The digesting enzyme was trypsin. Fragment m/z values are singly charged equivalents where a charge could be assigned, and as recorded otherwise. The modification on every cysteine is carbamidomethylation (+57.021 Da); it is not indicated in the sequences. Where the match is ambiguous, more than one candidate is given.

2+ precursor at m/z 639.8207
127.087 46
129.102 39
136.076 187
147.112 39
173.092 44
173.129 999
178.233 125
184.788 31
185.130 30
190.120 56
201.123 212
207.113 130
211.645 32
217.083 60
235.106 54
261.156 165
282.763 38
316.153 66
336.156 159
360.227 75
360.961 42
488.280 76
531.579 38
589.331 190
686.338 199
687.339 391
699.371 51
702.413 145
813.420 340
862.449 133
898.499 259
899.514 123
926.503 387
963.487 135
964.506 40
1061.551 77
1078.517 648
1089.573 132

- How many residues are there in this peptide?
  11 residues in total.

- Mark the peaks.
  - y1-H2O+, 129.102
- y1+, 147.112
- a2+, 173.129
- b2+, 201.123
- DT internal, 217.083
- y2+, 261.156
- b3+, 316.153
- y3+, 360.227
- y4+, 488.280
- y5+, 589.331
- y6+, 702.413
- y7+, 862.449
- y8+, 963.487
- y9+, 1078.517

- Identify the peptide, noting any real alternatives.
  SIDTCLTQVNK [secure]